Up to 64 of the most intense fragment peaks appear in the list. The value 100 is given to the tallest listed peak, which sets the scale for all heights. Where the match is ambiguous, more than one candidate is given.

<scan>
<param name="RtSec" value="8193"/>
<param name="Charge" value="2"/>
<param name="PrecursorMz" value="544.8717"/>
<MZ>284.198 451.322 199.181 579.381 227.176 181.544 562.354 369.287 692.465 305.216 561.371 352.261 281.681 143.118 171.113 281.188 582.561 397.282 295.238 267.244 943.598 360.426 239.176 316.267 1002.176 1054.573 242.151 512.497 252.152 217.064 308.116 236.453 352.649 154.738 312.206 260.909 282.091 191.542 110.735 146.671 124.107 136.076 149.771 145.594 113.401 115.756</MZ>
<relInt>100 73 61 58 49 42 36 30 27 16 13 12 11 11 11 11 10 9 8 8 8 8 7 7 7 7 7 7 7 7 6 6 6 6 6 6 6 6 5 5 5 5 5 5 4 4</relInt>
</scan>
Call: LLGLLQK(+304.21)
Confidence in the match: uncertain, 50%
Other possibilities: LLGILQK(+304.21) (uncertain, 50%)
Measured neutral mass: 1087.729 Da
Interpreted peaks for the first candidate: 143.12 (LG-CO internal) | 171.11 (LG internal) | 199.18 (a(2)) | 227.18 (b(2)) | 242.15 (LQ internal) | 284.20 (b(3)) | 305.22 (whole tag) | 369.29 (a(4)) | 397.28 (b(4)) | 451.32 (y(1)) | 561.37 (y(2)-H2O) | 562.35 (y(2)-NH3) | 579.38 (y(2)) | 692.47 (y(3))

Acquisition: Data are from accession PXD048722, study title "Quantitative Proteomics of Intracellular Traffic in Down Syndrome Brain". Source species: Mus musculus. Sample details: strain: Ts65Dn x B6C3F1 offspring; material: cerebral cortex synaptic fraction; extract: Triton-insoluble synaptic fraction. Protein digestion was performed with trypsin. Spectra from Orbitrap Fusion.